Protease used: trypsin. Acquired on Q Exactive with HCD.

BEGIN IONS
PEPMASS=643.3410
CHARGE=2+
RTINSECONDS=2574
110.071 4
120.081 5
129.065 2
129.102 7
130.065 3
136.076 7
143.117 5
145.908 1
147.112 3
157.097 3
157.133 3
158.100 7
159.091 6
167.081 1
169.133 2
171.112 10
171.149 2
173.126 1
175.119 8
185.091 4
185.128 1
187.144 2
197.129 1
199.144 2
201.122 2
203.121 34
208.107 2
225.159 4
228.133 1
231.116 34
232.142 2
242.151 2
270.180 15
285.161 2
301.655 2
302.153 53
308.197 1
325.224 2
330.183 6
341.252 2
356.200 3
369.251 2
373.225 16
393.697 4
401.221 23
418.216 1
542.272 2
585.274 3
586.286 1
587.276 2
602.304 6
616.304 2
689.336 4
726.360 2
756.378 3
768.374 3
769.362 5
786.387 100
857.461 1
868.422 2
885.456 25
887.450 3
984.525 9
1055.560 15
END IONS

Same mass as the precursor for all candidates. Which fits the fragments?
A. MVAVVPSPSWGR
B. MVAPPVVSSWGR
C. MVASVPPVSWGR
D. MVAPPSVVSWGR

Candidate A: MVAVVPSPSWGR.

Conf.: secure, 99%
Peak assignments:
786.387,y7
302.153,b3
231.116,b2
203.121,a2
885.456,y8
401.221,b4
373.225,a4
270.180,int. VAV
1055.560,y10
171.112,int. VA
984.525,y9
175.119,y1
602.304,y5
159.091,W immonium
143.117,int. VA-CO
769.362,y7-NH3
393.697,y7(2+)
185.091,int. PS
689.336,y6
768.374,y7-H2O
157.097,int. PS-CO
585.274,y5-NH3
369.251,int. VAVV
868.422,y8-NH3
171.149,int. VV-CO
169.133,int. VP-CO
199.144,int. VV
232.142,y2
418.216,y3
167.081,int. PS-H2O
197.129,int. VP